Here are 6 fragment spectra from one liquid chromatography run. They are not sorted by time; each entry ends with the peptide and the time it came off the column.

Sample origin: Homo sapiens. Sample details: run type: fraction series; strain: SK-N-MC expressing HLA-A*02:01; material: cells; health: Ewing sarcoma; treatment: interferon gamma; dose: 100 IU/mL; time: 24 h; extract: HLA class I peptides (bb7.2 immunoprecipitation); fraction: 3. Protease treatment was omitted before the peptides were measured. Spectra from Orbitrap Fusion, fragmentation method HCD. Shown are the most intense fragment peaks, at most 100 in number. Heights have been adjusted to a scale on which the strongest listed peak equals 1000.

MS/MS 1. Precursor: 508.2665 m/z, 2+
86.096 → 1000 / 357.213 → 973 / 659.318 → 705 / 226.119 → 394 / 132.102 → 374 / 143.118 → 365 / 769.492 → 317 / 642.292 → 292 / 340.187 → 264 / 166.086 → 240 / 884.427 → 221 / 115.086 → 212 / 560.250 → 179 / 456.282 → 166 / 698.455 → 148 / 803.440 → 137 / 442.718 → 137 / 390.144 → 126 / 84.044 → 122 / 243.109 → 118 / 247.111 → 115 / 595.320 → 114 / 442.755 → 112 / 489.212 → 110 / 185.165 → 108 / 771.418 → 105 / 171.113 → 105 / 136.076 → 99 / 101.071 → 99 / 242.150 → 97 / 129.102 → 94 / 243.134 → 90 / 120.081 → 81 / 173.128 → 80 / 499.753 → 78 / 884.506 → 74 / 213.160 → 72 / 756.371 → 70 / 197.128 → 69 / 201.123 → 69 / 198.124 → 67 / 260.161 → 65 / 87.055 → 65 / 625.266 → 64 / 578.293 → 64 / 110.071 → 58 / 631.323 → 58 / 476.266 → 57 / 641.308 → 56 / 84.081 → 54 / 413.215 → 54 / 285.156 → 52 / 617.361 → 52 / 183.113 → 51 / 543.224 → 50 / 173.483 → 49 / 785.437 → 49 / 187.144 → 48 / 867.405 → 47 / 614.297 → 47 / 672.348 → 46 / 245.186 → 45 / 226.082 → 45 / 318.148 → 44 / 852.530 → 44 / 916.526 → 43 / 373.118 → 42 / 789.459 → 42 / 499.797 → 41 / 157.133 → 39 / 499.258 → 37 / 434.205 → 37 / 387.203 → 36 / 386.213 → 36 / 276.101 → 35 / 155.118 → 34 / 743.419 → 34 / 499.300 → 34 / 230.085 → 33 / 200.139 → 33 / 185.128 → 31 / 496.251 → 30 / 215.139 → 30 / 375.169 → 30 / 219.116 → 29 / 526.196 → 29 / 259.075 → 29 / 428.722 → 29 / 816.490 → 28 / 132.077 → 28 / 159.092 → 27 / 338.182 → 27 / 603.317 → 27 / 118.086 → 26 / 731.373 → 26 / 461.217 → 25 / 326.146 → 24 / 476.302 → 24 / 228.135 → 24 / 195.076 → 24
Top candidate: GLNQM(ox)VPQI
Conf.: very strong
Assignments:
132.102  y1
260.161  y2
357.213  y3
456.282  y4
603.317  y5
731.373  y6
171.113  b2
285.156  b3
413.215  b4
560.250  b5
659.318  b6
756.371  b7
884.427  b8
242.150  y2-H2O
243.134  y2-NH3
340.187  y3-NH3
496.251  b5-CH4SO
543.224  b5-NH3
595.320  b6-CH4SO
641.308  b6-H2O
642.292  b6-NH3
867.405  b8-NH3
143.118  a2
631.323  a6
476.266  precursor-CH4SO++
499.258  precursor-H2O++
499.753  precursor-NH3++
197.128  int VP
198.124  int PQ-CO
200.139  int LN-CO
226.119  int PQ
228.135  int LN
243.109  int NQ
276.101  int QM(ox)
375.169  int QM(ox)V
390.144  int NQM(ox)
489.212  int NQM(ox)V
84.044  imm. Q-NH3
86.096  imm. L/I
87.055  imm. N
101.071  imm. Q
Further peaks fit a co-eluting peptide: VM(ox)APRTVLL [z=2] - y2 245.186, b2 247.111, b3 318.148, b6 672.348, y6 698.455, y7 769.492, b7 771.418, b8 884.506, y8 916.526
RT: 65.1 min

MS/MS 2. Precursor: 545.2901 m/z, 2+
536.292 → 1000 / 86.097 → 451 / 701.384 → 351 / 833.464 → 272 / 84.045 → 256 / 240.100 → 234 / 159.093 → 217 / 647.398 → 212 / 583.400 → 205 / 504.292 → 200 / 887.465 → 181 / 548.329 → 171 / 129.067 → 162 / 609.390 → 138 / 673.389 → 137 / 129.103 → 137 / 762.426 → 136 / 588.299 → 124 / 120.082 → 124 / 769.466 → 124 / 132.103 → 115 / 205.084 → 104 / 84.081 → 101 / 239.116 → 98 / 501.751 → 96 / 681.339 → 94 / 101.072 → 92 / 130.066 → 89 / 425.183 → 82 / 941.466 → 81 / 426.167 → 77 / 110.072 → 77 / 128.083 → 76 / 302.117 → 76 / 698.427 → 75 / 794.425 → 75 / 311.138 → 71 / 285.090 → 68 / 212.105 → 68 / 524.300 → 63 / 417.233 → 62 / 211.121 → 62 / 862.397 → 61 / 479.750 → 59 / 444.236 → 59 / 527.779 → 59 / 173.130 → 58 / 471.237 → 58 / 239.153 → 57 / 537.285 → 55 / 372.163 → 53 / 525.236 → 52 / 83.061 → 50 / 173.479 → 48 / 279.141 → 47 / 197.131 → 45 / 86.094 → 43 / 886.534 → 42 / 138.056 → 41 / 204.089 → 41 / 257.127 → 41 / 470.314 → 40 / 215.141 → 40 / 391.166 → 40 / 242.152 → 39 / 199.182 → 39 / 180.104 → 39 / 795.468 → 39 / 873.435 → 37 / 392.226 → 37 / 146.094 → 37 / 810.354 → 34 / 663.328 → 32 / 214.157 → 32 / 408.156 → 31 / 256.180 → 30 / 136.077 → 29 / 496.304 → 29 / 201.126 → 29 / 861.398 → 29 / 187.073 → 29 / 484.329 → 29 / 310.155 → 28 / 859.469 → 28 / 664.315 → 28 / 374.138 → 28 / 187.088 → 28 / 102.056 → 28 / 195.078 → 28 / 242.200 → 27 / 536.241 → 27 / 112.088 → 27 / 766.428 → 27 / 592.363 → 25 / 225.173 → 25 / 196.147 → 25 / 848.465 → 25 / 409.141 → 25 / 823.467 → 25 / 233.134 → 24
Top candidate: QQADVRLM(ox)L
Conf.: very strong
Assignments:
132.103  y1
279.141  y2
392.226  y3
548.329  y4
647.398  y5
762.426  y6
833.464  y7
417.233  y7++
257.127  b2
479.750  b8++
215.141  y2-CH4SO
484.329  y4-CH4SO
583.400  y5-CH4SO
698.427  y6-CH4SO
769.466  y7-CH4SO
239.116  b2-H2O
240.100  b2-NH3
310.155  b3-H2O
311.138  b3-NH3
425.183  b4-H2O
426.167  b4-NH3
525.236  b5-NH3
681.339  b6-NH3
794.425  b7-NH3
941.466  b8-NH3
471.237  b8-NH3++
101.072  a1
536.292  precursor-H2O++
187.073  int AD
256.180  int VR
84.045  imm. Q-NH3
86.097  imm. L/I
112.088  imm. R-NH3
Further peaks fit a co-eluting peptide: RIM(ox)GNIWDA [z=2] - y2 205.084, y3 391.166, b5 588.299, b6 701.384, b7 887.465
RT: 56.1 min

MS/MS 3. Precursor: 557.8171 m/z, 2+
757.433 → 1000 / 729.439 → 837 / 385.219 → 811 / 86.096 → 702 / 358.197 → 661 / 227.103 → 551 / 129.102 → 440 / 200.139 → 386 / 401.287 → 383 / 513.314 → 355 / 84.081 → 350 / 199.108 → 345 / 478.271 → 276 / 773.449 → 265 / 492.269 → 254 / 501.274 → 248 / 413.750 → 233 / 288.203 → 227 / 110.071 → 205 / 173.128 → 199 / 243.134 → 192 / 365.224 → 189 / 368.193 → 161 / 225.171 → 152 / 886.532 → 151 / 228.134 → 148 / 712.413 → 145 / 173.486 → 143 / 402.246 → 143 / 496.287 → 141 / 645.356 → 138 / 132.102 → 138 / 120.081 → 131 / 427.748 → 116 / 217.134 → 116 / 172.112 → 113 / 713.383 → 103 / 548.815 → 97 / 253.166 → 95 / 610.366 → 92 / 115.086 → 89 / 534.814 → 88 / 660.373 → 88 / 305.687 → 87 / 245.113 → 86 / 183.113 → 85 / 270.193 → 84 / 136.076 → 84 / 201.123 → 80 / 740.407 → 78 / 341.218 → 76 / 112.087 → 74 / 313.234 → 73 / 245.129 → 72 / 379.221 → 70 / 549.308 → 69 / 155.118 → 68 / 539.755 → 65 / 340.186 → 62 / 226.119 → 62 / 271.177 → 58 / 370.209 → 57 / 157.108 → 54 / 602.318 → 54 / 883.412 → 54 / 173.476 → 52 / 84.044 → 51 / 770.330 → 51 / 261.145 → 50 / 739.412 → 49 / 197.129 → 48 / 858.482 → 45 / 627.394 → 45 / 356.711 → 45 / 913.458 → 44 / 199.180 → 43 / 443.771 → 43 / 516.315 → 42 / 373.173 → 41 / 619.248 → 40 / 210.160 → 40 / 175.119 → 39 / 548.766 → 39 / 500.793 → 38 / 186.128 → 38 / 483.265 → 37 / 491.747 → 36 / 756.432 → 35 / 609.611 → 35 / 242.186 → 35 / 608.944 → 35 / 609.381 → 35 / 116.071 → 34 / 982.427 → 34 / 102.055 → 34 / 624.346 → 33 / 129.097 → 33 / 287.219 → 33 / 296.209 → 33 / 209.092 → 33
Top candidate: RLDKPFPEL
Conf.: very strong
Assignments:
132.102  y1
261.145  y2
358.197  y3
602.318  y5
270.193  b2
385.219  b3
513.314  b4
610.366  b5
305.687  b5++
757.433  b6
379.221  b6++
427.748  b7++
492.269  b8++
243.134  y2-H2O
340.186  y3-H2O
713.383  y6-NH3
253.166  b2-NH3
368.193  b3-NH3
496.287  b4-NH3
740.407  b6-NH3
483.265  b8-H2O++
729.439  a6
548.815  precursor-H2O++
549.308  precursor-NH3++
199.108  int PE-CO
209.092  int PE-H2O
217.134  int PF-CO
227.103  int PE
245.129  int PF
84.044  imm. E-H2O
84.081  imm. K-NH3
86.096  imm. L/I
102.055  imm. E
112.087  imm. R-NH3
120.081  imm. F
RT: 59.4 min

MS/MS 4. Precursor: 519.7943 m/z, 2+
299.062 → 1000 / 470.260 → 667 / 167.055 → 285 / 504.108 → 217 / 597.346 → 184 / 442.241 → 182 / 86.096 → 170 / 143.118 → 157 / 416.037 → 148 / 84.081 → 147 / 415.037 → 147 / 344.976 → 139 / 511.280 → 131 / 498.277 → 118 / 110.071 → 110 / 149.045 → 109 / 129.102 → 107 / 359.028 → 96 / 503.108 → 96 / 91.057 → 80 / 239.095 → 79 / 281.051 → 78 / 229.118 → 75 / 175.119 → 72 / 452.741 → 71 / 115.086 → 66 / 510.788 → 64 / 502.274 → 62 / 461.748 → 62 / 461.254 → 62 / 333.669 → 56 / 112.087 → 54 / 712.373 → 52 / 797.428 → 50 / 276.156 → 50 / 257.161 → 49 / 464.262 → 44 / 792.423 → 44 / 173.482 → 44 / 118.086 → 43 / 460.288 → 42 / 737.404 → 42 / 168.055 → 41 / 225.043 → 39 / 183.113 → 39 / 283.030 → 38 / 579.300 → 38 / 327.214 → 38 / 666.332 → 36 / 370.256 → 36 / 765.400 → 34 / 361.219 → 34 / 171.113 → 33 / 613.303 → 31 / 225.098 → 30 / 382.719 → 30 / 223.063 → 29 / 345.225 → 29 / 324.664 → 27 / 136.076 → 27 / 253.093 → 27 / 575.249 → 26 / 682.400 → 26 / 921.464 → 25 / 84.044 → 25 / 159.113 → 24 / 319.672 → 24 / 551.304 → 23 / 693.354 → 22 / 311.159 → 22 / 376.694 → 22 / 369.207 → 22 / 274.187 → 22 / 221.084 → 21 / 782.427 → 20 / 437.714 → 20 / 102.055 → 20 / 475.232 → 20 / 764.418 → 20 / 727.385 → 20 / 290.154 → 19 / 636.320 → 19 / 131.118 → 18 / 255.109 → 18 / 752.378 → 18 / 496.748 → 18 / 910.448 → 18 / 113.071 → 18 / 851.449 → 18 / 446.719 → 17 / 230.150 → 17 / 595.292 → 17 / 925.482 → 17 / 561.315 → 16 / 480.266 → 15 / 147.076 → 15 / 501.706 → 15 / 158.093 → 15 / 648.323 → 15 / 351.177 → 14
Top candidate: GLRDHSVRV
Conf.: very strong
Assignments:
118.086  y1
274.187  y2
460.288  y4
597.346  y5
712.373  y6
171.113  b2
327.214  b3
442.241  b4
579.300  b5
290.154  b5++
666.332  b6
333.669  b6++
765.400  b7
461.254  b8++
257.161  y2-NH3
851.449  y7-NH3
648.323  b6-H2O
324.664  b6-H2O++
452.741  b8-NH3++
143.118  a2
551.304  a5
737.404  a7
510.788  precursor-H2O++
511.280  precursor-NH3++
480.266  int HSVR
86.096  imm. L/I
110.071  imm. H
112.087  imm. R-NH3
RT: 27.9 min

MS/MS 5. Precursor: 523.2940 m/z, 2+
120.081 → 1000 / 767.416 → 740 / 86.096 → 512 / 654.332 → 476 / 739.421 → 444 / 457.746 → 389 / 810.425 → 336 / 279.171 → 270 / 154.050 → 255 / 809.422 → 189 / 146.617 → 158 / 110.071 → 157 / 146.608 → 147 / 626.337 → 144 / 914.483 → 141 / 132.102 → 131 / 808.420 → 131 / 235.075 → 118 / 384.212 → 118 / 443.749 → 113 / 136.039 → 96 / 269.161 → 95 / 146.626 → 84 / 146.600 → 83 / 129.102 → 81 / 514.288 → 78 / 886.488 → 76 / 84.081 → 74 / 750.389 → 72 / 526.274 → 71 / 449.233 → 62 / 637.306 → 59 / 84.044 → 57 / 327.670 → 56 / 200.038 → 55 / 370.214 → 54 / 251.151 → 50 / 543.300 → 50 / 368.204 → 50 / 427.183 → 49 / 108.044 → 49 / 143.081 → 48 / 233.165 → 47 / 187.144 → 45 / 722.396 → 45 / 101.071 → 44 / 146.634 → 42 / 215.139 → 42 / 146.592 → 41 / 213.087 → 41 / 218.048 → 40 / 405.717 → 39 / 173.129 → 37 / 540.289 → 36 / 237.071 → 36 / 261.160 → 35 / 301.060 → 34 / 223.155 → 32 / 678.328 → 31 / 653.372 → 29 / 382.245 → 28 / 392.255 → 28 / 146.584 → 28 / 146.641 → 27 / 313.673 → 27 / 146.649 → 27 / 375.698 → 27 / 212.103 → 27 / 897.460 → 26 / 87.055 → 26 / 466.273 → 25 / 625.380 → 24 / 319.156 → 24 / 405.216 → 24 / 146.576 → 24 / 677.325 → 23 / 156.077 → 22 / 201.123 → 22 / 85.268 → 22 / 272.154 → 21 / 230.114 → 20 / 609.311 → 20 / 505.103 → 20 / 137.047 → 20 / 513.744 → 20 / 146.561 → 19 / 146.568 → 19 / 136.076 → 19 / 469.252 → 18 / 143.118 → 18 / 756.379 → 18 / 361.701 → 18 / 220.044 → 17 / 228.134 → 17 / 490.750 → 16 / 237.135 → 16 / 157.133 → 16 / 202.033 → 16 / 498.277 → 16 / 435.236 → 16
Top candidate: NPRTGQLFL
Conf.: very strong
Assignments:
132.102  y1
279.171  y2
392.255  y3
466.273  y8++
212.103  b2
368.204  b3
469.252  b4
526.274  b5
654.332  b6
327.670  b6++
767.416  b7
384.212  b7++
914.483  b8
457.746  b8++
261.160  y2-H2O
637.306  b6-NH3
319.156  b6-NH3++
750.389  b7-NH3
375.698  b7-NH3++
897.460  b8-NH3
449.233  b8-NH3++
87.055  a1
498.277  a5
626.337  a6
739.421  a7
886.488  a8
514.288  precursor-H2O++
540.289  int PRTGQ
653.372  int PRTGQL
84.044  imm. Q-NH3
86.096  imm. L/I
101.071  imm. Q
120.081  imm. F
RT: 60.7 min

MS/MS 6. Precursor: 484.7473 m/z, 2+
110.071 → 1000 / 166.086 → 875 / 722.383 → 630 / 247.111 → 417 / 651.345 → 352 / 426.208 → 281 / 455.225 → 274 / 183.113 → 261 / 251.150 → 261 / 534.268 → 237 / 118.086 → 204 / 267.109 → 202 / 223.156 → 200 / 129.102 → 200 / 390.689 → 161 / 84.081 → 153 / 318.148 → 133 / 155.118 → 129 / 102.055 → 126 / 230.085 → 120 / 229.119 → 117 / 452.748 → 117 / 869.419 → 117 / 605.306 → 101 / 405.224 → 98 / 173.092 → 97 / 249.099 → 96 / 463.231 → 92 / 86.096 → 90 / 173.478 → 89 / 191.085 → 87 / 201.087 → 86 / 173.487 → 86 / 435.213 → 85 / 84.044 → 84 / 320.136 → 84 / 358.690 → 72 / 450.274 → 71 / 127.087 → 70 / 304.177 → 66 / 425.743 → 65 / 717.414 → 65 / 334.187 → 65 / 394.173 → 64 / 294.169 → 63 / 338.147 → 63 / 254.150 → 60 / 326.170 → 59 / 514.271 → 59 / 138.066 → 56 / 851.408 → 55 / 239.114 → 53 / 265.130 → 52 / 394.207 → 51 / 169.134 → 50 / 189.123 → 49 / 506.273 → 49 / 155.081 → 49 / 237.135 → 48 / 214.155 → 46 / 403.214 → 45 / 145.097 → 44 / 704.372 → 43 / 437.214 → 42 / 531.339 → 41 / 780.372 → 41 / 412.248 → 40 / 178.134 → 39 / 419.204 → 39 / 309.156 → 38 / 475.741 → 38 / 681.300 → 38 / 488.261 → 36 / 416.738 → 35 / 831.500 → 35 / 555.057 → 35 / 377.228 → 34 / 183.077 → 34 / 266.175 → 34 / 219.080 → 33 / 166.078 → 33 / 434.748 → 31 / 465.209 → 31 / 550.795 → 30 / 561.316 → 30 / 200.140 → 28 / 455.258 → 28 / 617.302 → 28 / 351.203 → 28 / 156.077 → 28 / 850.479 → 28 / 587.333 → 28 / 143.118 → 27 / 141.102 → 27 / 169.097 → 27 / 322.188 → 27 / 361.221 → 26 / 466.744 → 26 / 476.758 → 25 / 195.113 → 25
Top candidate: VM(ox)APVHEAV
Conf.: very strong
Assignments:
118.086  y1
189.123  y2
455.225  y4
651.345  y6
722.383  y7
869.419  y8
435.213  y8++
247.111  b2
318.148  b3
514.271  b5
326.170  b6++
780.372  b7
390.689  b7++
851.408  b8
426.208  b8++
437.214  y4-H2O
704.372  y7-H2O
403.214  y8-CH4SO++
183.113  b2-CH4SO
254.150  b3-CH4SO
351.203  b4-CH4SO
450.274  b5-CH4SO
587.333  b6-CH4SO
452.748  precursor-CH4SO++
475.741  precursor-H2O++
320.136  int HEA-H2O
334.187  int PVH
338.147  int HEA
405.224  int APVH
463.231  int PVHE
534.268  int PVHEA
84.044  imm. E-H2O
102.055  imm. E
110.071  imm. H
RT: 33.2 min